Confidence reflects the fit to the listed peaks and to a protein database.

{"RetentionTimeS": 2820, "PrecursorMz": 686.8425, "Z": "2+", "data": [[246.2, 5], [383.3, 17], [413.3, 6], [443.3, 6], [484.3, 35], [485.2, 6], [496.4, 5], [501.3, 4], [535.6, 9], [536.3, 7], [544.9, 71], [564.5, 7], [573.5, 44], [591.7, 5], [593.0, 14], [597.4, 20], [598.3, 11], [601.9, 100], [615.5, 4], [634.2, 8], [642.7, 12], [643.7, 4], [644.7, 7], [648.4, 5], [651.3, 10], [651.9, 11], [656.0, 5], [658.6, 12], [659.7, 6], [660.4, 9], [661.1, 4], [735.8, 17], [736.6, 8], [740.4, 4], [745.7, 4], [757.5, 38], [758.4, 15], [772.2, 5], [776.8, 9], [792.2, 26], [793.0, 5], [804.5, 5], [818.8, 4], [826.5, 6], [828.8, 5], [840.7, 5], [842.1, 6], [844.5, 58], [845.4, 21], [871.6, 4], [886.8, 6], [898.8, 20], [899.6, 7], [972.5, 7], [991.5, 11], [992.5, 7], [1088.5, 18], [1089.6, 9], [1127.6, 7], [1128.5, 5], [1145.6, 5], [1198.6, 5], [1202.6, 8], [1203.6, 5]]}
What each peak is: {"y2": 246.2, "y3": 383.3, "y4": 484.3, "y5": 597.4, "y6": 757.5, "y7": 844.5, "y8": 991.5, "y8++": 496.4, "y9": 1088.5, "y9++": 544.9, "y10": 1145.6, "y10++": 573.5, "y11": 1202.6, "y11++": 601.9, "y12++": 658.6, "b12": 1198.6, "y6-NH3": 740.4, "y7-H2O": 826.5, "y11-H2O++": 593.0, "b9-H2O": 871.6, "b10-H2O": 972.5, "a6": 501.3, "y4 13C": 485.2, "y7 13C": 845.4, "y8 13C": 992.5, "y9 13C": 1089.6, "y11 13C": 1203.6}
Rank 1: GLGGPFSC(cam)LTHAR (99%)
Mods: carbamidomethylation on C8
Molecular formula: C59H93N19O17S
Calculated mass: 1371.6718 Da
Precursor error: -1.0 ppm
Cleavages seen: 12 of 12
Source protein: Glutaryl-CoA dehydrogenase, mitochondrial (GCDH, A0A8V0X9H4)
Position in protein: 265-277
Organism: Gallus gallus
Neutral mass: 1371.670 Da

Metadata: In terms of species, the sample is from Gallus gallus. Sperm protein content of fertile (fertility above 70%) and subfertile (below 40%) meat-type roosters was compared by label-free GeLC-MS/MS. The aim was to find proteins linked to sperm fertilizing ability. Sample details: material: spermatozoa. The enzyme used for digestion was trypsin. Data acquired on LTQ Orbitrap Velos. Low-resolution MS/MS; allow 0.5 m/z on fragment masses.